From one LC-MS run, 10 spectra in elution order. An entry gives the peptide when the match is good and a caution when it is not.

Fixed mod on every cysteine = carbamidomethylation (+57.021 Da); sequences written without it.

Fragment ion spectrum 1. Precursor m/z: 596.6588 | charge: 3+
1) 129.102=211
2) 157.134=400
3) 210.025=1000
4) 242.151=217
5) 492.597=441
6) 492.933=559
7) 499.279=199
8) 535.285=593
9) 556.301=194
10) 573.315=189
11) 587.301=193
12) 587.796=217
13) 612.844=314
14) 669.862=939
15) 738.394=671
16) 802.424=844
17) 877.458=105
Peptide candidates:
#1 ALGAHNLNPGRPSGLTGR (high, 90%)
Elemental formula: C75H126N28O23 | Precursor mass error: -0.3 ppm | Bond coverage: 7 of 17 | Source protein: Malonyl-[acyl-carrier protein] O-methyltransferase (bioC, Q88QW9) | Taxon: Pseudomonas putida | Order taken from the database: A1-L2, P9-R18
Fragment assignments: 157.134 is a2+; 242.151 is b3+; 499.279 is y10++; 535.285 is y16+++; 556.301 is y11++; 612.844 is y12++; 669.862 is y13++; 738.394 is y14++; 802.424 is y16++

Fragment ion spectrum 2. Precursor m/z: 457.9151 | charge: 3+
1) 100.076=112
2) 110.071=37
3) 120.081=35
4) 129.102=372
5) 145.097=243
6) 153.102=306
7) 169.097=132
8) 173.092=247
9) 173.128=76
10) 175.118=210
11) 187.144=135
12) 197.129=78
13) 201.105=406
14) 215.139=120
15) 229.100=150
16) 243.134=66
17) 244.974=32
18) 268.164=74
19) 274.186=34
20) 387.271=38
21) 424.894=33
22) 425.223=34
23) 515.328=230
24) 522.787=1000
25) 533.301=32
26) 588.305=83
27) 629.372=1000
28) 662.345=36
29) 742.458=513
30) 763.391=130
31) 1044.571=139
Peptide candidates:
#1 VPMPALTEETRK (very high, 99%)
Elemental formula: C59H102N16O19S | Precursor mass error: +0.5 ppm | Bond coverage: 7 of 11 | Source protein: Ribosome-recycling factor (frr, Q88MH7) | Taxon: Pseudomonas putida | Order taken from the database: A5-L6, E9-K12
Fragment assignments: 129.102 is y1-H2O+; 197.129 is b2+; 424.894 is y11+++; 425.223 is b4+; 522.787 is y9++; 533.301 is y4+; 588.305 is y10++; 662.345 is y5+; 763.391 is y6+; 1044.571 is y9+
Probably mixed in: ATINQLVR (2+, m/z 457.77): 173.092 is b2+; 175.118 is y1+; 274.186 is y2+; 387.271 is y3+; 515.328 is y4+; 629.372 is y5+; 742.458 is y6+

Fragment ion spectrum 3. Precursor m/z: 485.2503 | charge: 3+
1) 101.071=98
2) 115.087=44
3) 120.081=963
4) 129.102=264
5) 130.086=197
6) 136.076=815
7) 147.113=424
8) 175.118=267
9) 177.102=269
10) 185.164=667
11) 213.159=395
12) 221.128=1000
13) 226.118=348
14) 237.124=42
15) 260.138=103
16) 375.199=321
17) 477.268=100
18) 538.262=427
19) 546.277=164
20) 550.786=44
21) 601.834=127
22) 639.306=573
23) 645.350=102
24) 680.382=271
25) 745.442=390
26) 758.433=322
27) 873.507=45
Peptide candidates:
#1 LVLCDTLTYAER (high, 90%)
Elemental formula: C63H104N16O21S | Precursor mass error: +0.6 ppm | Bond coverage: 5 of 11 | Source protein: Probable cytosol aminopeptidase (pepA, Q88P73) | Taxon: Pseudomonas putida | Order taken from the database: L1-V2, L3-L7, A10-E11
Fragment assignments: 136.076 is immonium Y; 175.118 is y1+; 185.164 is a2+; 213.159 is b2+; 375.199 is y3+; 538.262 is y4+; 639.306 is y5+

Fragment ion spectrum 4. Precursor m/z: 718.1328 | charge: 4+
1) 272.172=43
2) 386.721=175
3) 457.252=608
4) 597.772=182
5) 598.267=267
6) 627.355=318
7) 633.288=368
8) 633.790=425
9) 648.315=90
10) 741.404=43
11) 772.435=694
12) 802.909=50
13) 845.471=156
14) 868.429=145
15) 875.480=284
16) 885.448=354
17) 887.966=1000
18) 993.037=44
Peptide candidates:
#1 GYIAENHGAPLRLPDLGPIGSNGLANPR (low, 50%)
#2 GYIAENHGAPLRIPDLGPIGSNGLANPR (very low, 15%)
#3 GYLAENHGAPLRLPDLGPIGSNGLANPR (very low, 15%)
#4 GYIAENHGAPLRIPDLGPLGSNGLANPR (very low, 5%)
Leucine and isoleucine cannot be told apart here.
Fragment assignments, taking the likeliest candidate: 272.172 is y2+; 457.252 is y4+; 627.355 is y6+; 741.404 is y7+; 802.909 is b15++; 868.429 is y9-NH3+; 885.448 is y9+; 887.966 is b17++; 993.037 is b19++

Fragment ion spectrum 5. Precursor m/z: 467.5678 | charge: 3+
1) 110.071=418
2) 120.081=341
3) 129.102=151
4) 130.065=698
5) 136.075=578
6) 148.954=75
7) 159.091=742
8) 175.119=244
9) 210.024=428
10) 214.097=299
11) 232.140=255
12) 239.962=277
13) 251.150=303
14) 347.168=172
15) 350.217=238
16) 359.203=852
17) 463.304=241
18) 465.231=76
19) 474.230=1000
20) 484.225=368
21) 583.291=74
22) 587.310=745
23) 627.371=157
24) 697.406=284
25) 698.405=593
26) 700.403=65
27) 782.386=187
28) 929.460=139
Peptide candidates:
#1 WWVFAQVHDGR (very high, 99%)
Elemental formula: C67H89N19O15 | Precursor mass error: +2.2 ppm | Bond coverage: 7 of 10 | Source protein: ATP-binding protein (PP_3024, Q88IH5) | Taxon: Pseudomonas putida | Order taken from the database: W1-V3, A5-Q6
Fragment assignments: 110.071 is immonium H; 120.081 is immonium F; 159.091 is immonium W; 175.119 is y1+; 232.140 is y2+; 347.168 is y3+; 465.231 is y8++; 484.225 is y4+; 583.291 is y5+; 782.386 is y7+; 929.460 is y8+
Probably mixed in: HLVIYALLDSPR (3+, m/z 466.27): 251.150 is b2+; 350.217 is b3+; 359.203 is y3+; 463.304 is b4+; 474.230 is y4+; 587.310 is y5+; 697.406 is b6+

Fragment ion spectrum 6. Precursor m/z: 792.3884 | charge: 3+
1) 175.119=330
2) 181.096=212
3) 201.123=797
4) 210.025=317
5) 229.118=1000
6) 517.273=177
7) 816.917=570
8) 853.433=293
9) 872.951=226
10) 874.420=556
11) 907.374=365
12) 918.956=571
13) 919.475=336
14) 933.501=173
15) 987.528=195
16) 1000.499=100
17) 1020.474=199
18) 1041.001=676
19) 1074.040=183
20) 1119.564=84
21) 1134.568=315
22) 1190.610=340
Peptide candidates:
#1 VEFYGFGASGAVAADAQHKFFR (high, 90%)
Elemental formula: C111H155N29O30 | Precursor mass error: -2.6 ppm | Bond coverage: 8 of 21 | Source protein: Transcriptional regulator, RpiR family (PP_5350, Q88C33) | Taxon: Pseudomonas putida | Order taken from the database: V1-E2, G5-F6, G7-V12, A14-D15, A16-F21
Fragment assignments: 175.119 is y1+; 201.123 is a2+; 229.118 is b2+; 816.917 is y16++; 918.956 is y18++; 933.501 is y7+; 1000.499 is y19++; 1074.040 is y20++; 1119.564 is y9+; 1190.610 is y10+

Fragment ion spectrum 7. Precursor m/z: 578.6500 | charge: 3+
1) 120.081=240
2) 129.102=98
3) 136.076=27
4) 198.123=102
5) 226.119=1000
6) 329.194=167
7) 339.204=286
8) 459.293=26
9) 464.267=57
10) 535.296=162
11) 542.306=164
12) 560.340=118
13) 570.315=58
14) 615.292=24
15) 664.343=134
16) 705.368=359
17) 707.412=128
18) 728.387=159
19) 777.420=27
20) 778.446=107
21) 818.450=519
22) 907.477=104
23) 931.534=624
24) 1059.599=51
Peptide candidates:
#1 IKDEELVEAFTALQK (moderate, 75%)
#2 LKDEELVEAFTALQK (very low, 25%)
Leucine and isoleucine cannot be told apart here.
Fragment assignments, taking the likeliest candidate: 120.081 is immonium F; 129.102 is y1-H2O+; 339.204 is b3-H2O+; 459.293 is y4+; 560.340 is y5+; 615.292 is b5+; 707.412 is y6+; 728.387 is b6+; 778.446 is y7+; 907.477 is y8+

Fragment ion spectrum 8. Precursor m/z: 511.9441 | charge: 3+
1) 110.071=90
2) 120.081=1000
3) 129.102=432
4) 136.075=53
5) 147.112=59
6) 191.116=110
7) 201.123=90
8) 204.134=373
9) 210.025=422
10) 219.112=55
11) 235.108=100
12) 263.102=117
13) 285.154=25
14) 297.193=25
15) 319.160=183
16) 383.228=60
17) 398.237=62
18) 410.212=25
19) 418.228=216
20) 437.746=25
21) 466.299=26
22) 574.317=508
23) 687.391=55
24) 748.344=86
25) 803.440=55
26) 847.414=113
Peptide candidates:
#1 FDIEKDVLGVVDGK (very high, 99%)
Elemental formula: C69H112N16O23 | Precursor mass error: +1.2 ppm | Bond coverage: 8 of 13 | Source protein: aconitate hydratase (acnA-II, Q88KF4) | Taxon: Pseudomonas putida | Order taken from the database: F1-D2, I3-D6, G9-V10
Fragment assignments: 120.081 is immonium F; 129.102 is y1-H2O+; 147.112 is y1+; 204.134 is y2+; 235.108 is a2+; 263.102 is b2+; 319.160 is y3+; 418.228 is y4+; 574.317 is y6+; 687.391 is y7+; 748.344 is b6+; 847.414 is b7+

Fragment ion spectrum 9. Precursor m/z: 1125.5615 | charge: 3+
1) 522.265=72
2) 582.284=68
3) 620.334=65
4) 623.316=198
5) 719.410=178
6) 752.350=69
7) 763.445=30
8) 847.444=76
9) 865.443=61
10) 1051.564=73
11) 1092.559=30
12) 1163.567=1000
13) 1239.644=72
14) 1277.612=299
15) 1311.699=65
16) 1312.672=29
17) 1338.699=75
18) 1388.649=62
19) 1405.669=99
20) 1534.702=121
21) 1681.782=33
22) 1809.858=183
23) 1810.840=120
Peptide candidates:
#1 VKYNITPEFFVQVGAFEQNPSNLETGNGFK (high, 85%)
#2 VKYNITPEFFAQVGVFEQNPSNLETGNGFK (very low, 5%)
The evidence is split between these peptides.
Elemental formula: C155H228N38O47 | Precursor mass error: +0.2 ppm | Bond coverage: 14 of 29 | Source protein: Carbohydrate-selective porin (oprB-I, Q88P34) | Taxon: Pseudomonas putida | Order taken from the database: V1-T6, P7-F9, Q12-V13, G14-A15, P20-N22, G26-K30
Fragment assignments, taking the likeliest candidate: 522.265 is y5+; 582.284 is y11++; 620.334 is b10++; 623.316 is y6+; 719.410 is b6+; 752.350 is y7+; 847.444 is b15++; 865.443 is y8+; 1092.559 is b9+; 1163.567 is y11+; 1239.644 is b10+; 1277.612 is y12+; 1338.699 is b11+; 1388.649 is y13-NH3+; 1405.669 is y13+; 1534.702 is y14+; 1681.782 is y15+; 1809.858 is y17+

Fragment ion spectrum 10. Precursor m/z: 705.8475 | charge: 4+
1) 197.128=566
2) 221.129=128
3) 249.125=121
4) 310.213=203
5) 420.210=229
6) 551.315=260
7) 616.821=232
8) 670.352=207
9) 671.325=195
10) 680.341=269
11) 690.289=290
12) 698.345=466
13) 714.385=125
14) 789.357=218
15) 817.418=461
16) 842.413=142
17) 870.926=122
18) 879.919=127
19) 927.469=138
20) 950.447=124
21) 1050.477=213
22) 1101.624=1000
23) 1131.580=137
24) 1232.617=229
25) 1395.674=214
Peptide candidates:
#1 ALGYSTEEVLNTFYTTNVFHISGEK (high, 90%)
Elemental formula: C128H190N30O42 | Precursor mass error: -1.6 ppm | Bond coverage: 7 of 24 | Source protein: DNA-directed RNA polymerase subunit beta (rpoB, Q88QP2) | Taxon: Pseudomonas putida | Order taken from the database: A1-V9, L10-F13, T16-V18, H20-I21, S22-K25
Fragment assignments: 420.210 is y4+; 616.821 is y11++; 670.352 is y6+; 698.345 is y12++; 817.418 is y7+; 870.926 is y15-NH3++; 927.469 is y16-NH3++; 950.447 is b9+; 1131.580 is y10+; 1232.617 is y11+; 1395.674 is y12+

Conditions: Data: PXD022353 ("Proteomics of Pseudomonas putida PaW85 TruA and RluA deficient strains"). The sample comes from Pseudomonas putida KT2440. The sample: strain: PaW85 (KT2440 isogenic); material: whole cells; genotype: truA deletion; medium: M9 glucose + casamino acids; time: mid-log phase. Protease used: trypsin. Measured on LTQ Orbitrap XL.